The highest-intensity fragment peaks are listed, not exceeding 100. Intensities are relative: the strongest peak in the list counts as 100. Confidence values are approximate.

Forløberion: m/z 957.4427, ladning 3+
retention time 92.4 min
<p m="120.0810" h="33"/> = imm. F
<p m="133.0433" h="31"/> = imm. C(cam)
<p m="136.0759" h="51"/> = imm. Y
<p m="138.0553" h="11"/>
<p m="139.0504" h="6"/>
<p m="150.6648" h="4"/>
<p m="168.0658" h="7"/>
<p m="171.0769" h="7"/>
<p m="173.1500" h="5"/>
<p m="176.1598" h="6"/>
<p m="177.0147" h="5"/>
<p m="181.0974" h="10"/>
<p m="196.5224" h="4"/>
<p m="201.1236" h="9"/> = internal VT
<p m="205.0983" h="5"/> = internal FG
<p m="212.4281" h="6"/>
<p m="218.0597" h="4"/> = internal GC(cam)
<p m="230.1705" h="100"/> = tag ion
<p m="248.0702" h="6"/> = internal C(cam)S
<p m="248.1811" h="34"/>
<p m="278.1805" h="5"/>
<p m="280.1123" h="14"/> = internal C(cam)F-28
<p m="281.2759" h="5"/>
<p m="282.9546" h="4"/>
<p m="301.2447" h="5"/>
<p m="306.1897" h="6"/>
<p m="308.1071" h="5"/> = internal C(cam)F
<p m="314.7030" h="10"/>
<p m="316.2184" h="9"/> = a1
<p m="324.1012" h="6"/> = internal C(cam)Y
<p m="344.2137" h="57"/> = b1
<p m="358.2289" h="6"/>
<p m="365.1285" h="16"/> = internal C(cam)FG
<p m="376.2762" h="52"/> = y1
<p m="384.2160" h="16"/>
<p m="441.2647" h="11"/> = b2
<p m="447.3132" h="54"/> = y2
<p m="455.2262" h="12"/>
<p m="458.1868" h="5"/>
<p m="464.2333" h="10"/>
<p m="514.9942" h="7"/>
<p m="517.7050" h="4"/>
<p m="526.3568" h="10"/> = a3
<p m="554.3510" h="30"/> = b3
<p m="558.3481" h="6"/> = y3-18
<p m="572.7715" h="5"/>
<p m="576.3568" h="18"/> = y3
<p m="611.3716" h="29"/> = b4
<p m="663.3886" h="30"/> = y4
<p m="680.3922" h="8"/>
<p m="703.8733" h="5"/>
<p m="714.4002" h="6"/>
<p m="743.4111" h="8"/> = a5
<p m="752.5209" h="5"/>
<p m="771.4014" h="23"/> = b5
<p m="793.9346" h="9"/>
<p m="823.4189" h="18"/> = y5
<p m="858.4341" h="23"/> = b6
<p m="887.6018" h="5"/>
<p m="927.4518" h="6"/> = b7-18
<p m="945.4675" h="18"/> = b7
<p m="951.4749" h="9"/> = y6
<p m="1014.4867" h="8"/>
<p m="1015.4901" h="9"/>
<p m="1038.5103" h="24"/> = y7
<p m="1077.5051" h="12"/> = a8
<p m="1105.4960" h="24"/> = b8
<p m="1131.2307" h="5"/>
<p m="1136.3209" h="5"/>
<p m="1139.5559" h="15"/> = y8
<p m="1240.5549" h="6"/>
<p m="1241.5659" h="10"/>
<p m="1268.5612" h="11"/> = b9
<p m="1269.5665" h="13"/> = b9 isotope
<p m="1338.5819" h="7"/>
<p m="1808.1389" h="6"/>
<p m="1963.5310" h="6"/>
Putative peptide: (tmt)-NPLGC(cam)SSC(cam)YC(cam)FGVTSQC(cam)SEAK(tmt)
Reliability: confident, 99%
Also possible: nothing close
Modified residues: a TMT 6/10/11-plex tag on the N-terminus, carbamidomethylation on C5, carbamidomethylation on C8, carbamidomethylation on C10, carbamidomethylation on C17 and a TMT 6/10/11-plex tag on K21
Molecular formula: C113[13C]8H190N30[15N]2O40S4
Monoisotopic mass: 2869.2909 Da
Precursor error: +5.4 ppm
Share of listed intensity explained: 72%
Backbone bonds with an ion: 17 of 20
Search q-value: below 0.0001
Protein: Laminin subunit alpha-2 (Lama2, Q60675)
Location: 1155-1175
Protein's organism: Mus musculus
Order not shown by the fragments: C10-V13

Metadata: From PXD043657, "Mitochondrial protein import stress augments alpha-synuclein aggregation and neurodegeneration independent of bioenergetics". Origin (species): Mus musculus. The sample: material: spinal cord, Triton X-100 insoluble fraction; extract: 0.5% Triton X-100 insoluble fraction. The proteins underwent trypsin digestion. MS used: Orbitrap Fusion Lumos.